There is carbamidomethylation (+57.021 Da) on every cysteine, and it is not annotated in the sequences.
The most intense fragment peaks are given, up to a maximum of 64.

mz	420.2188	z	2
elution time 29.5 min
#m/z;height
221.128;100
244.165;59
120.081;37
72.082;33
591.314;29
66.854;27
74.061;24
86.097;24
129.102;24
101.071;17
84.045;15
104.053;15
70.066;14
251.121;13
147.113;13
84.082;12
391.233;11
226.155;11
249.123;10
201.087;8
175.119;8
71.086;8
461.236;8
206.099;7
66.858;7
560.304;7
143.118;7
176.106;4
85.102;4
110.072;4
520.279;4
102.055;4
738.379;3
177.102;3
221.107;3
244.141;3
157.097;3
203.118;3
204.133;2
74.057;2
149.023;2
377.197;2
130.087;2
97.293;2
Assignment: TFAEFPK, 0.99
Mods: none
Chemical formula: C41H58N8O11
Calculated monoisotopic mass: 838.4225 Da
Mass error: +0.6 ppm
Explained intensity: 63%
Bond coverage: 6 of 6
Source protein: NTF2 superfamily protein (CCNA_02028, A0A0H3C8T1)
Position in protein: 54-60
Species: Caulobacter vibrioides
Stretches of unproven order: none
Annotated peaks: 147.113 is y1; 244.165 is y2; 391.233 is y3; 520.279 is y4; 591.314 is y5; 738.379 is y6; 249.123 is b2; 129.102 is y1-H2O; 130.087 is y1-NH3; 226.155 is y2-H2O; 74.061 is a1; 221.128 is a2; 201.087 is int AE; 70.066 is P immonium; 84.045 is E-H2O immonium; 84.082 is K-NH3 immonium; 102.055 is E immonium; 120.081 is F immonium

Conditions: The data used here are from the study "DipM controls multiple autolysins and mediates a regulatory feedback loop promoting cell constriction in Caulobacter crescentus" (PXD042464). The analysed material came from Caulobacter vibrioides. Proteins were cut into peptides with trypsin. Acquisition details: instrument Q Exactive Plus, fragmentation HCD.